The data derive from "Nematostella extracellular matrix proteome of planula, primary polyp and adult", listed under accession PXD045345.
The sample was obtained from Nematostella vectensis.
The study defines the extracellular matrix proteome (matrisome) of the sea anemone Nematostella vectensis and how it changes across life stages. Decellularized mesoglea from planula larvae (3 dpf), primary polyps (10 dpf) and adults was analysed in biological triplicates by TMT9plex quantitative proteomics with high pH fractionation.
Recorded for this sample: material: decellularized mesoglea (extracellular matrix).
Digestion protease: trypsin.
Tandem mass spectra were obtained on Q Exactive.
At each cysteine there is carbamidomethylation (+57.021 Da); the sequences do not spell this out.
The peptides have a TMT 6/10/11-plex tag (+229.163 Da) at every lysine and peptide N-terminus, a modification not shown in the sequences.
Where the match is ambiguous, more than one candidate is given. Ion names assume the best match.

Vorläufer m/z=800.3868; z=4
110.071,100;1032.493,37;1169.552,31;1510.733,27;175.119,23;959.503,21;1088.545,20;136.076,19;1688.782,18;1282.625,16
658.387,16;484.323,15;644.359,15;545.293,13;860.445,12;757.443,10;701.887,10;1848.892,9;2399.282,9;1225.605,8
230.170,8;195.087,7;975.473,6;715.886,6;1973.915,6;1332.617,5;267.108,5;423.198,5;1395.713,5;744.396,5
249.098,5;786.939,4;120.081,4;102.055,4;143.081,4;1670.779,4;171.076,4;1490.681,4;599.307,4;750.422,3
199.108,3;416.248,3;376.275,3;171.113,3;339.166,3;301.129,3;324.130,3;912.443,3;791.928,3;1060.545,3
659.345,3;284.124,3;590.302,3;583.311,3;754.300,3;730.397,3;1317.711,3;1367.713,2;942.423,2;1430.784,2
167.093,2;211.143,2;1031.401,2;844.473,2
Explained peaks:
- 102.055: imm. E
- 110.071: imm. H
- 136.076: imm. Y
- 167.093: internal-HG-CO
- 171.113: internal-GI
- 175.119: y1
- 195.087: internal-HG
- 199.108: internal-PT
- 230.170: cleaved tag
- 249.098: internal-EH-H2O
- 267.108: internal-EH
- 301.129: internal-YH
- 324.130: internal-EHG
- 416.248: b1
- 423.198: internal-HGID
- 545.293: b2
- 644.359: b3
- 658.387: y5
- 757.443: b4
- 844.473: b5
- 860.445: y7
- 959.503: b6
- 975.473: y8
- 1032.493: y9
- 1060.545: a7
- 1088.545: b7
- 1169.552: y10
- 1225.605: b8
- 1282.625: b9
- 1332.617: y11
- 1367.713: a10
- 1395.713: b10
- 1490.681: y13
- 1510.733: b11
- 1670.779: y15-H2O
- 1688.782: y15
- 1848.892: b15-H2O
- 1973.915: y18
Proposed sequence: WEVISDEHGIDPTGTYHGDSDLQLER (99%)
Chemical formula: C136[13C]4H209N36[15N]O49; Calculated mass: 3197.5104 Da; Error: +2.4 ppm; Intensity explained: 82%; Order not shown by the fragments: P12-T13, G14-T15, S20-D21, L22-E25